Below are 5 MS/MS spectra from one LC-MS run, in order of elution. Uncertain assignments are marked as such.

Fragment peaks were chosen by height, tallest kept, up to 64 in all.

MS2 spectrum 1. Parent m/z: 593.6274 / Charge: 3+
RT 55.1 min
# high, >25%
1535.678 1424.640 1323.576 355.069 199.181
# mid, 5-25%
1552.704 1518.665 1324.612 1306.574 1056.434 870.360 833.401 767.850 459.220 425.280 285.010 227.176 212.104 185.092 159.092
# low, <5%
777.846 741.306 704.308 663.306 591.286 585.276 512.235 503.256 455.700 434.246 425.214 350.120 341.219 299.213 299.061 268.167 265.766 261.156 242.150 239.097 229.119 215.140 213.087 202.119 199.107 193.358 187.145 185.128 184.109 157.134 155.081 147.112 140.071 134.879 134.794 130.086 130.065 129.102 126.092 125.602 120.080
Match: IIQTPGLWESENQNK with a sodium ion in place of a proton (+21.982 Da); the site is not settled
How sure: highly likely, 90%
Competing matches: n/a
Fragment ions: {"y1-H2O": 129.102, "y1-NH3": 130.086, "y1": 147.112, "internal-PG": 155.081, "immonium W": 159.092, "internal-TP": 199.107, "a2": 199.181, "b2": 227.176, "internal-IQ": 242.150, "y2": 261.156, "internal-PGL": 268.167, "y4": 503.256, "y12-NH3^2": 704.308, "y6": 741.306, "y13-H2O^2": 767.850, "y14^2": 833.401, "y7": 870.360, "y8": 1056.434, "y11-NH3": 1306.574, "y11": 1323.576, "y12": 1424.640, "y13-NH3": 1535.678, "y13": 1552.704}

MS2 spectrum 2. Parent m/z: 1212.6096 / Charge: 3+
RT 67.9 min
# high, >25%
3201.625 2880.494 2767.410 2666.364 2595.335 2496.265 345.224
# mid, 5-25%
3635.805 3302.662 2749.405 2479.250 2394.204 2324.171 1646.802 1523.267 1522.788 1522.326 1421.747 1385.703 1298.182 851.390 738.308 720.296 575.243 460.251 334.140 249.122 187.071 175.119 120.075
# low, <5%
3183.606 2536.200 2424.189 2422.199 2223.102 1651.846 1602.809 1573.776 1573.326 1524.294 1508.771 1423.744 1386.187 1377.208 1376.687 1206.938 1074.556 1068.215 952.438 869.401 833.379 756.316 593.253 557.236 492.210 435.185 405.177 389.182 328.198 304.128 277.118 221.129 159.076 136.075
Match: GEFTGTYITAVTATSNEIKESPLH(cam)GTQNTINKR
How sure: less likely, 20%
Competing matches: GEFTGTYITAVTATSNEIKESPLHGTQNTINK(cam)R (less likely, 10%)
Too few site-determining ions to place the modification firmly.
Fragment ions, assuming the first: {"immonium Y": 136.075, "a2": 159.076, "y1": 175.119, "b2": 187.071, "internal-FT-CO": 221.129, "internal-FT": 249.122, "internal-EF": 277.118, "b3": 334.140, "b4": 435.185, "b5": 492.210, "b6-H2O": 575.243, "b6": 593.253, "b7-H2O": 738.308, "b7": 756.316, "b8-H2O": 851.390, "b8": 869.401, "b9-H2O": 952.438, "precursor-NH3^3": 1206.938, "y23^2": 1298.182, "y13": 1522.788, "y14": 1651.846, "y19": 2223.102, "y20": 2324.171, "y22-NH3": 2479.250, "y22": 2496.265, "y23": 2595.335, "y24": 2666.364, "y25-H2O": 2749.405, "y25": 2767.410, "y26": 2880.494, "y29-H2O": 3183.606, "y29": 3201.625, "y30": 3302.662, "precursor": 3635.805}

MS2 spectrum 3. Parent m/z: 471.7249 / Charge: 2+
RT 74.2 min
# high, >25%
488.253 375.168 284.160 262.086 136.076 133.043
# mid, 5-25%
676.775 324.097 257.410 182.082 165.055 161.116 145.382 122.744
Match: TC(cam)LLIC(cam)Y
How sure: highly likely, 95%
Competing matches: n/a
Modifications: carbamidomethylation on C2 and carbamidomethylation on C6
Theoretical neutral mass: 941.4351 Da
Bonds covered: 4 of 6
Protein match: Rho-related GTP-binding protein RhoG (RHOG, P84095)
Location: 17-23
Fragment ions: {"immonium C(cam)": 133.043, "immonium Y": 136.076, "y1": 182.082, "b2": 262.086, "b3": 375.168, "b4": 488.253}

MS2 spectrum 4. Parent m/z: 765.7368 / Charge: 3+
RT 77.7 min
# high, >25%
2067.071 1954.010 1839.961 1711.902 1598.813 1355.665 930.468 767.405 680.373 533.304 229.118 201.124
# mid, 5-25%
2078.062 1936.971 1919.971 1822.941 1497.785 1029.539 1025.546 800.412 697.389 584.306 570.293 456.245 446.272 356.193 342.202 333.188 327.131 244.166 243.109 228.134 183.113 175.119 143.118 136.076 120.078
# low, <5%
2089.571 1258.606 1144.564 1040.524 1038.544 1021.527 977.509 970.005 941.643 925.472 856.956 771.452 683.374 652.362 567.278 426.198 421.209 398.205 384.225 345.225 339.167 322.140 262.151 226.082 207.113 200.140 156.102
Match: DILNQITK(me)PNDVYSFSLASR
How sure: highly likely, 90%
Competing matches: n/a
Modifications: methylation on K8
Theoretical neutral mass: 2294.1907 Da
Bonds covered: 17 of 19
Protein match: Ovalbumin (SERPINB14, P01012)
Location: 86-105
Fragment ions: {"immonium Y": 136.076, "y1": 175.119, "internal-LN-CO": 200.140, "a2": 201.124, "internal-LN": 228.134, "b2": 229.118, "internal-NQ": 243.109, "internal-TK(me)": 244.166, "y2": 262.151, "internal-SFS": 322.140, "internal-PND": 327.131, "y3": 333.188, "b3": 342.202, "internal-LNQ": 356.193, "internal-PNDV": 426.198, "y4": 446.272, "b4": 456.245, "y5": 533.304, "b5-NH3": 567.278, "b5": 584.306, "y6": 680.373, "b12^2": 683.374, "b6": 697.389, "y7": 767.405, "b16^2": 925.472, "y8": 930.468, "y17^2": 977.509, "y9": 1029.539, "y10": 1144.564, "y11": 1258.606, "y12": 1355.665, "y14": 1598.813, "y15": 1711.902, "y16-NH3": 1822.941, "y16": 1839.961, "y17-NH3": 1936.971, "y17": 1954.010, "y18": 2067.071}

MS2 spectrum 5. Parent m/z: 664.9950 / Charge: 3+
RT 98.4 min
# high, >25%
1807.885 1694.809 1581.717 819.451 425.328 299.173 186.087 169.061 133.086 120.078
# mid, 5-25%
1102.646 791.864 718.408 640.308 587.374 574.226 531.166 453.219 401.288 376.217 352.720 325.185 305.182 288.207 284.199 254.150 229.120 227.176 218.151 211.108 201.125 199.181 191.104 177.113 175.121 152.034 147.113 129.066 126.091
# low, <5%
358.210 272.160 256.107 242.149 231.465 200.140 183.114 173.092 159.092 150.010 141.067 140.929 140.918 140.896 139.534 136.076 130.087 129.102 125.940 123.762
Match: GQLLAEQLGFDFFEASAK, carrying a sodium ion in place of a proton (+21.982 Da) at an undetermined site
How sure: about even, 40%
Competing matches: n/a
Fragment ions: {"immonium F": 120.078, "y1-H2O": 129.102, "y1-NH3": 130.087, "y1": 147.113, "b2-NH3": 169.061, "b2": 186.087, "internal-LL-CO": 199.181, "y2-H2O": 200.140, "y2-NH3": 201.125, "y2": 218.151, "internal-LL": 227.176, "internal-QL": 242.149, "b3": 299.173, "y3": 305.182, "y4-H2O": 358.210, "y4": 376.217, "y14": 1581.717, "y15": 1694.809, "y16": 1807.885}

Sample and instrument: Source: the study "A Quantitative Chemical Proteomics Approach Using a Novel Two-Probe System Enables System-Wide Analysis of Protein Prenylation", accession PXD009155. Organisms in this study: Homo sapiens and Mus musculus. The proteins were cleaved with trypsin. Tandem mass spectra were obtained on Q Exactive.